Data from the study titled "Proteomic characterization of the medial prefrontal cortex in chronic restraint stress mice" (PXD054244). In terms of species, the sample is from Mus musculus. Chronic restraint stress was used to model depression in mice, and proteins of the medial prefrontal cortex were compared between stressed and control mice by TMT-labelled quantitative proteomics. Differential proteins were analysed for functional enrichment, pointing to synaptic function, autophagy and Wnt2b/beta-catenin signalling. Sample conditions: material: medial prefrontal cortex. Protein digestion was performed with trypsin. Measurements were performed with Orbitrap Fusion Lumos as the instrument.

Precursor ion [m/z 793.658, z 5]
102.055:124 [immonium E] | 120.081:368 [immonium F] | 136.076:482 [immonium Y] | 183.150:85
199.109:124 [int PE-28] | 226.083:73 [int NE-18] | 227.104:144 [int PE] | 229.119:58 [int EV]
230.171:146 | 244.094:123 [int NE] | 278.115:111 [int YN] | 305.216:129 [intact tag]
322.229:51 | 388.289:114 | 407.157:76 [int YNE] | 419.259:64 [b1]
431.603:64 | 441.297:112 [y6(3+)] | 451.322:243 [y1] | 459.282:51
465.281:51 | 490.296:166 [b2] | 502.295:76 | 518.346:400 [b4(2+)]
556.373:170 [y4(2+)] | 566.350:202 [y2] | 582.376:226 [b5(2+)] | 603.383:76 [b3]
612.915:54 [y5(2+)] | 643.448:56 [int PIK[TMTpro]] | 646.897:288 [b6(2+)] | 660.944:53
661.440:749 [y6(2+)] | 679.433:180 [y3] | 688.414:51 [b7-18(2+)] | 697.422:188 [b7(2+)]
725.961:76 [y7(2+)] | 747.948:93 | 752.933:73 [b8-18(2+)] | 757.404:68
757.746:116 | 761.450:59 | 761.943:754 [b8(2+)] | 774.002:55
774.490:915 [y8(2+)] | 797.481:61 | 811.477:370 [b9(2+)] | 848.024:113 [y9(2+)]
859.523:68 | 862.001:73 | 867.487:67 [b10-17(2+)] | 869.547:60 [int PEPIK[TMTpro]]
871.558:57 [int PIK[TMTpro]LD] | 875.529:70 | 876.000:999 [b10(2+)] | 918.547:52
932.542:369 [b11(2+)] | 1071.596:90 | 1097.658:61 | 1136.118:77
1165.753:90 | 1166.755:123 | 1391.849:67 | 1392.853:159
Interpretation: [TMTpro]-NALK[TMTpro]QETEVELYNEFPEPIK[TMTpro]LDK[TMTpro], probability 99%
Modifications: a TMTpro tag on the N-terminus, a TMTpro tag on K4, a TMTpro tag on K20 and a TMTpro tag on K23 | Chemical formula: C156[13C]28H295N33[15N]8O53 | Calculated mass: 3963.2351 Da | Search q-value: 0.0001 | Source protein: Ras-related protein Rab-7a (Rab7a, P51150) | Order taken from the database: Y12-E14